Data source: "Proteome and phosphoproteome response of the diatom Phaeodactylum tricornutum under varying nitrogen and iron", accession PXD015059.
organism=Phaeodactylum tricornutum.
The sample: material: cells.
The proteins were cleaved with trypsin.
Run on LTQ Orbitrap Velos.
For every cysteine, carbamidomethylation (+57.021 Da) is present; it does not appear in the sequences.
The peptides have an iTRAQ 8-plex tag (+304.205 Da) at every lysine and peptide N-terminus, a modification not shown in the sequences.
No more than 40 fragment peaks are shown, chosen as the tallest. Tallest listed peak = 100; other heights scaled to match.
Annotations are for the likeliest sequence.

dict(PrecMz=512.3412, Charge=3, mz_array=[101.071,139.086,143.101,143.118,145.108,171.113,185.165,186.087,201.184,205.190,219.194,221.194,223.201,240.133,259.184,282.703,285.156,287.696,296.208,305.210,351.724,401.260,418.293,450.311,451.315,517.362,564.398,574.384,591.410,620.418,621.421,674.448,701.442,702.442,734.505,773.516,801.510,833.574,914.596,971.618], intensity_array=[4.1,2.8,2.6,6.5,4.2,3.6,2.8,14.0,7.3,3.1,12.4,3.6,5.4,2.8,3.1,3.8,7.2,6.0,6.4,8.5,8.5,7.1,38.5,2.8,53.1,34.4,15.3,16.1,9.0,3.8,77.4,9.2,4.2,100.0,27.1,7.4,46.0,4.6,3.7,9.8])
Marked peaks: 451.315 y1 | 564.398 y2 | 282.703 y2^2 | 621.421 y3 | 734.505 y4 | 833.574 y5 | 418.293 b1 | 517.362 b2 | 574.384 b3 | 702.442 b4 | 801.510 b5 | 914.596 b6 | 971.618 b7 | 674.448 a4 | 773.516 a5 | 143.118 int. LG-28 | 171.113 int. LG | 186.087 int. GQ | 285.156 int. VGQ | 101.071 immonium Q | 305.210 whole tag
Putative peptide: LVGQVLGLK
Confidence in the match: 0.99
Competing matches: none found
PTMs: only the fixed ones
Elemental formula: C57[13C]14H127N17[15N]2O17
Monoisotopic mass: 1534.0068 Da
Mass error: -3.3 ppm
Backbone bonds with an ion: 8 of 8
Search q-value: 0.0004
Observed mass: 1534.002 Da
Residues whose order the peaks leave open: none